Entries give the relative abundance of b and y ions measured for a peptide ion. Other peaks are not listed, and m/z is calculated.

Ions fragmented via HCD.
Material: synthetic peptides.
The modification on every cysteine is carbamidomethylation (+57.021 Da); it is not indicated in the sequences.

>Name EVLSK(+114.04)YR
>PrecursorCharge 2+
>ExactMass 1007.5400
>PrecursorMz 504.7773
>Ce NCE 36
MZ | Height | annotation
175.119 | 15 | y1
229.118 | 15 | b2
334.180 | 2 | y4 2+
338.182 | 21 | y2
390.722 | 2 | y5 2+
580.320 | 24 | y3
667.352 | 100 | y4
780.436 | 85 | y5
879.505 | 2 | y6
END

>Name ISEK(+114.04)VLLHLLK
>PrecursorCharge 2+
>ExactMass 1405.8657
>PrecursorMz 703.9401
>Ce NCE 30
MZ | Height | annotation
147.113 | 31 | y1
201.123 | 14 | b2
260.197 | 22 | y2
373.281 | 18 | y3
510.340 | 36 | y4
517.803 | 21 | b8 2+
539.361 | 21 | y8 2+
572.304 | 12 | b4
574.345 | 16 | b9 2+
603.882 | 35 | y9 2+
623.424 | 30 | y5
630.887 | 5 | b10 2+
647.398 | 100 | y10 2+
671.372 | 16 | b5
736.508 | 50 | y6
784.456 | 10 | b6
835.576 | 50 | y7
897.540 | 10 | b7
1034.599 | 17 | b8
1077.714 | 24 | y8
1147.683 | 20 | b9
1206.757 | 13 | y9
1260.767 | 17 | b10
1293.789 | 12 | y10
END

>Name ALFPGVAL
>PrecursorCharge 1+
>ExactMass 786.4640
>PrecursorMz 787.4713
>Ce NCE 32
MZ | Height | annotation
185.128 | 9 | b2
203.139 | 4 | y2
302.207 | 3 | y3
332.197 | 6 | b3
359.229 | 2 | y4
456.282 | 100 | y5
486.271 | 5 | b5
585.340 | 10 | b6
603.350 | 15 | y6
656.377 | 3 | b7
END

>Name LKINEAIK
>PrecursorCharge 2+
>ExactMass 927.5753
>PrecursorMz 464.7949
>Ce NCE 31
MZ | Height | annotation
147.113 | 100 | y1
242.186 | 7 | b2
260.197 | 30 | y2
331.234 | 41 | y3
408.253 | 18 | y7 2+
460.277 | 54 | y4
469.313 | 13 | b4
598.356 | 8 | b5
669.393 | 53 | b6
782.477 | 13 | b7
815.499 | 70 | y7
END

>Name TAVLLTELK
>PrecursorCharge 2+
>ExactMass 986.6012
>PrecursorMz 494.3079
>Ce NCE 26
MZ | Height | annotation
147.113 | 3 | y1
173.092 | 84 | b2
260.197 | 10 | y2
272.160 | 41 | b3
358.731 | 2 | y6 2+
385.245 | 10 | b4
389.239 | 4 | y3
408.265 | 10 | y7 2+
490.287 | 26 | y4
498.329 | 2 | b5
603.371 | 69 | y5
716.455 | 100 | y6
815.524 | 98 | y7
886.561 | 9 | y8
END